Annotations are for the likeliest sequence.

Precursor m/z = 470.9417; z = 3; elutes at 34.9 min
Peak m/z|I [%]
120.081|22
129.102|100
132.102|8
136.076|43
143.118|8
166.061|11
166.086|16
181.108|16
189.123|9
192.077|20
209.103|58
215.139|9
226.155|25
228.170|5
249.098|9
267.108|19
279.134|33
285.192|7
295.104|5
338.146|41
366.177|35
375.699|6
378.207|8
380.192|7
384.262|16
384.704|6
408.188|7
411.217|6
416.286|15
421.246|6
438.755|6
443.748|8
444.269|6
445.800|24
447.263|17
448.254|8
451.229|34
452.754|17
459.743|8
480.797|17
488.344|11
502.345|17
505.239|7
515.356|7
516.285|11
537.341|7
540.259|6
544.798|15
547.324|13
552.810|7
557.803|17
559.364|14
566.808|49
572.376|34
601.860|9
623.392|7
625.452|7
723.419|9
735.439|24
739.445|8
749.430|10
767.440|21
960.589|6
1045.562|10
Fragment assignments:
- 132.102: y1 +L
- 189.123: y2 +G
- 416.286: y4 +KV
- 515.356: y5 +V
- 572.376: y6 +G
- 735.439: y7 +Y
- 960.589: y9 +PK
- 480.797: y9++
- 537.341: y10++ +L
- 601.860: y11++ +E
- 447.263: y12+++ +H
- 209.103: b2 +AH
- 338.146: b3 +E
- 451.229: b4 +L
- 411.217: b7-H2O++
- 181.108: a2
- 285.192: internal GVK
- 380.192: internal HEL
- 384.262: internal GVKV
- 448.254: internal KYGV
- 136.076: immonium Y
Best hit: AHELPKYGVKVGL
Reliability: 0.99
Chemical formula: C66H107N17O17; Mass error: +0.1 ppm; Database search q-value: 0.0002; Precursor neutral mass: 1409.803 Da

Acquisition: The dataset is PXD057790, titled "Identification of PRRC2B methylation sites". Sample organism: Homo sapiens. Recorded for this sample: strain: HEK 293T; extract: chymotrypsin digest. Cleaved with chymotrypsin. For these measurements the instrument was Q Exactive and fragmentation was done by HCD.